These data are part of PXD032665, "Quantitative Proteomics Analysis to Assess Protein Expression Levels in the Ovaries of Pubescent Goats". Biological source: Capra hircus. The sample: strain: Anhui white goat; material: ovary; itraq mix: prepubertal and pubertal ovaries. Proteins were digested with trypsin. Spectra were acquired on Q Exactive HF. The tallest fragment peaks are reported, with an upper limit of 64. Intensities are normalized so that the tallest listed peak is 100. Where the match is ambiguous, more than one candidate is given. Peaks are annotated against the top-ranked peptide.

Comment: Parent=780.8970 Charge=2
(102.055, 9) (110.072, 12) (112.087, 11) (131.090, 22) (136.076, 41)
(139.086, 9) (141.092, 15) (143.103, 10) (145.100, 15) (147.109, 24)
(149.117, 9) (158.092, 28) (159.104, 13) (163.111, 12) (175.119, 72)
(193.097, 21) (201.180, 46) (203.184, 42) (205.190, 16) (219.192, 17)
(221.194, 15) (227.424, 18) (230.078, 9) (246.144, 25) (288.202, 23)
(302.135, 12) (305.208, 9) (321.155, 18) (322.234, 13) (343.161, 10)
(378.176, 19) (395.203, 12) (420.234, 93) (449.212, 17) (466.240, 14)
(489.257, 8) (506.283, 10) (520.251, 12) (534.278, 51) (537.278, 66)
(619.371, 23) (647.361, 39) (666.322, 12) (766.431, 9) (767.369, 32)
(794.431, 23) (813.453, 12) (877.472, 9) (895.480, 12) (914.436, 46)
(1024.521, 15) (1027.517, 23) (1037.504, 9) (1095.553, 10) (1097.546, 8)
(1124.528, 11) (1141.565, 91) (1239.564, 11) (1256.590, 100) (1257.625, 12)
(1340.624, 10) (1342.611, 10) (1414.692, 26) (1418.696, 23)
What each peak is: 175.119 (y(1)); 395.203 (y(3)); 466.240 (y(4)); 537.278 (y(5)); 666.322 (y(6)); 767.369 (y(7)); 914.436 (y(8)); 1027.517 (y(9)); 1141.565 (y(10)); 420.234 (b(1)); 534.278 (b(2)); 647.361 (b(3)); 794.431 (b(4)); 895.480 (b(5)); 1024.521 (b(6)); 1095.553 (b(7)); 158.092 (y(1)-NH3); 321.155 (y(2)-NH3); 378.176 (y(3)-NH3); 449.212 (y(4)-NH3); 520.251 (y(5)-NH3); 1124.528 (y(10)-NH3); 877.472 (b(5)-H2O); 506.283 (a(2)); 619.371 (a(3)); 302.135 (int TEA); 102.055 (imm. E); 112.087 (imm. R-NH3); 136.076 (imm. Y)
Interpretation: (+304.21)-N(+0.98)NLFTEAAGYR
Probability correct: 99%
Close rivals: n/a
Modifications: an iTRAQ 8-plex tag on the N-terminus and deamidation on N1; Calculated mass: 1559.7887 Da; Precursor mass error: -5.9 ppm; Intensity explained: 56%; Bond coverage: 9 of 10; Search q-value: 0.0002